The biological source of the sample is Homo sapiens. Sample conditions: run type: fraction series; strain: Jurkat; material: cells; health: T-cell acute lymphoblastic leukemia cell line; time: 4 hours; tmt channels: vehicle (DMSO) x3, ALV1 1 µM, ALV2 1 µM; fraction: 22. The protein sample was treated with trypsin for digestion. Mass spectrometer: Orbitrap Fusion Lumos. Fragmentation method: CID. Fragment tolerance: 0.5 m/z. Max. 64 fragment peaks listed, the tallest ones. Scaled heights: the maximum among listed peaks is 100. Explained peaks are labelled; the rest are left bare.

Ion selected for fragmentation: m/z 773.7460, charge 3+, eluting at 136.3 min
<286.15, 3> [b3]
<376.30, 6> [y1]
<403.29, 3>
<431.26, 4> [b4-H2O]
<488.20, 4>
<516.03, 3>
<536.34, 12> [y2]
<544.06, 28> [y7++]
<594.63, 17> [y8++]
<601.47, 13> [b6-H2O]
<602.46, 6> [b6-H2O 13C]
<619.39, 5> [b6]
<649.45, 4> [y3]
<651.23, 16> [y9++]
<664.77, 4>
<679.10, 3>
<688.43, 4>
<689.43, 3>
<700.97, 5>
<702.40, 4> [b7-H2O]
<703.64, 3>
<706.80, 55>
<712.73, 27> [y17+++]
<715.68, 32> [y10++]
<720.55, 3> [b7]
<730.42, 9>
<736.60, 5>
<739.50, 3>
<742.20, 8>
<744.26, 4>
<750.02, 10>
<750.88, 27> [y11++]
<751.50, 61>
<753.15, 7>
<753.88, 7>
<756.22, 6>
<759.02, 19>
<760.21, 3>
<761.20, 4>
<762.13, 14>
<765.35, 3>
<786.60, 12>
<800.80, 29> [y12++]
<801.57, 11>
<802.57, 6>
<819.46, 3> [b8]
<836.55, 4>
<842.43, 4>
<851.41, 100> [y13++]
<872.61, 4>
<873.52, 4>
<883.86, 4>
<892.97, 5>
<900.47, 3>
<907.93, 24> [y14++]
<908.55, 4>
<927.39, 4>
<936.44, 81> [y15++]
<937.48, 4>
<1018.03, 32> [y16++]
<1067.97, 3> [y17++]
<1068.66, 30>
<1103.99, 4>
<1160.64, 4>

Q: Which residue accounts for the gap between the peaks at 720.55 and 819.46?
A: Subtraction gives 98.91, which matches the residue mass of valine (V) (99.07).

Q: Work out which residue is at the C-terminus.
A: Residue: lysine (K).

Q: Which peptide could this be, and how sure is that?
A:
1. LATYGITVAELTGDHQLC(cam)K(tmt) (confidence 99%)